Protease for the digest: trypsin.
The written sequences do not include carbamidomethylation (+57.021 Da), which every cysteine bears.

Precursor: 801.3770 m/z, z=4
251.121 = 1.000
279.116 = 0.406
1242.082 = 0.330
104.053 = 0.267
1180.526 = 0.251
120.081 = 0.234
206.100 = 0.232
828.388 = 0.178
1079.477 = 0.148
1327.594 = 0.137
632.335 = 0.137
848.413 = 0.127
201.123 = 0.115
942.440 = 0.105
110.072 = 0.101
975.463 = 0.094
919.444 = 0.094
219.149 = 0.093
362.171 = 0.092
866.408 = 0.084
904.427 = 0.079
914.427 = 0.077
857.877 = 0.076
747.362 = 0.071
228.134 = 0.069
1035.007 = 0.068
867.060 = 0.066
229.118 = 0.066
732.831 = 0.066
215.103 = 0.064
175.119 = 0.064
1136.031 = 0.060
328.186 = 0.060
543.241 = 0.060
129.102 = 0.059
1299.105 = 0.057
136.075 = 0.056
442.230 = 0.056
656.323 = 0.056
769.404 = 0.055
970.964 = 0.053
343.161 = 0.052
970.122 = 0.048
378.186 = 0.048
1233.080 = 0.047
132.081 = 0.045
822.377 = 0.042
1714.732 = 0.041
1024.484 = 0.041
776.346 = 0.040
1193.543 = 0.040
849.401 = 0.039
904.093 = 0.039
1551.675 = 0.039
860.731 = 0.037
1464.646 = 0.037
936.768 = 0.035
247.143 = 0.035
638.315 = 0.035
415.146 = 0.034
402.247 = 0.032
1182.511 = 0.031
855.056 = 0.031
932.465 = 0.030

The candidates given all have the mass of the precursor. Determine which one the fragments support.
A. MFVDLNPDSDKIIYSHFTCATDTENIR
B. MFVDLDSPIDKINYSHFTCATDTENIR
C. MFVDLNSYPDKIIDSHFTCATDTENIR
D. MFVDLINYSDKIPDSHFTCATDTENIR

A: MFVDLNPDSDKIIYSHFTCATDTENIR.

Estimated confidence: confident
Fragment matches: immonium M at 104.053 | immonium H at 110.072 | immonium F at 120.081 | immonium Y at 136.075 | y1 at 175.119 | int. DL-CO at 201.123 | int. VD at 215.103 | int. FV-CO at 219.149 | int. LN at 228.134 | int. DL at 229.118 | int. FV at 247.143 | a2 at 251.121 | b2 at 279.116 | int. VDL at 328.186 | int. DLN at 343.161 | int. FVD at 362.171 | b3 at 378.186 | y3 at 402.247 | int. PDSD at 415.146 | int. VDLN at 442.230 | int. PDSDK at 543.241 | y5 at 632.335 | int. PDSDKI at 656.323 | y12^2+ at 732.831 | y6 at 747.362 | y13^2+ at 776.346 | y21^3+ at 828.388 | y7 at 848.413 | y14^2+ at 857.877 | y22^3+ at 866.408 | y23^3+ at 904.093 | y23^3+ isotope at 904.427 | y15^2+ at 914.427 | y8 at 919.444 | y24^3+ at 942.440 | y16^2+ at 970.964 | y25^3+ at 975.463 | y26^3+ at 1024.484 | y17^2+ at 1035.007 | y9 at 1079.477 | y19^2+ at 1136.031 | y10 at 1180.526 | y20^2+ at 1193.543 | y21-H2O^2+ at 1233.080 | y21^2+ at 1242.082 | y22^2+ at 1299.105 | y11 at 1327.594 | y12 at 1464.646 | y13 at 1551.675 | y14 at 1714.732